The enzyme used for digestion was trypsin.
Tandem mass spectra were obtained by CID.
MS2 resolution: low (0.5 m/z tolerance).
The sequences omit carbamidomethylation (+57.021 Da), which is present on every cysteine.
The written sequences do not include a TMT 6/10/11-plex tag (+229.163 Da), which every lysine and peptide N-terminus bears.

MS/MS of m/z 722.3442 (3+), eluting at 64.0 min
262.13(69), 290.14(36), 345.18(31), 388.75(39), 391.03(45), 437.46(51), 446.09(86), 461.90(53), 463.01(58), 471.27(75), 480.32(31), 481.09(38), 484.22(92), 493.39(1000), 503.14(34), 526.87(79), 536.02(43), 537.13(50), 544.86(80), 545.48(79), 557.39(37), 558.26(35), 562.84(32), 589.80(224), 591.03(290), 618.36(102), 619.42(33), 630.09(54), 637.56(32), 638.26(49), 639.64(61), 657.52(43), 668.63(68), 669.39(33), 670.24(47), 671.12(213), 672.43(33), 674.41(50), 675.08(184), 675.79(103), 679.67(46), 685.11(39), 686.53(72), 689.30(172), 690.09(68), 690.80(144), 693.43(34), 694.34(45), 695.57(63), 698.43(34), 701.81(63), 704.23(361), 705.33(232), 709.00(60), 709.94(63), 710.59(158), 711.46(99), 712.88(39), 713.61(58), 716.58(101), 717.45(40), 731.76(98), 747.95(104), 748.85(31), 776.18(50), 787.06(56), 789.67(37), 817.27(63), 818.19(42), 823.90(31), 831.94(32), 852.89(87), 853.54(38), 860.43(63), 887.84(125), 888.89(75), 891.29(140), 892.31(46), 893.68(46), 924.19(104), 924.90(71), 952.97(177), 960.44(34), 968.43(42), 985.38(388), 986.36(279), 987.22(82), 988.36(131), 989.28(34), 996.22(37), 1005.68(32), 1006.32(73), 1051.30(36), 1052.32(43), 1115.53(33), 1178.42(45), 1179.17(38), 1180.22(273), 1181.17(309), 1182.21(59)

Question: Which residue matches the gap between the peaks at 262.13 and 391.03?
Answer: With a residue mass of 129.04, glutamate (E) matches the gap of 128.90.

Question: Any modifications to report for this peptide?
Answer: Yes, the peptide carries oxidation on M4.

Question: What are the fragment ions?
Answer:
262.13	y2 +SR
391.03	y3 +E
704.23	y6 +NQA
817.27	y7 +L
985.38	y9 +PA
493.39	y9++
471.27	b3 +AGI
618.36	b4 +M[+15.9949]
689.30	b5 +A
891.29	b7 +SD
446.09	b7++
1051.30	b8 +C
591.03	b9++ +E
675.08	b11++ +PA
731.76	b12++ +L
852.89	b14++ +NQ
887.84	b15++ +A
484.22	y9-H2O++
716.58	precursor-H2O+++
619.42	b4 isotope
818.19	y7 isotope
892.31	b7 isotope
986.36	y9 isotope

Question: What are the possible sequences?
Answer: AGIM[+15.9949]ASDCEPALNQAESR
Chance of being right: 99%

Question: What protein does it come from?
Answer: Neurochondrin (Ncdn, Q9Z0E0, Mus musculus), residues 15 to 32.

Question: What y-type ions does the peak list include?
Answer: y2, y3, y6, y7 and y9.

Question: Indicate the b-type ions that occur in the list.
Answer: b3, b4, b5, b7, b8, b9, b11, b12, b14 and b15.

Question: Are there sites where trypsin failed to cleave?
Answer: None.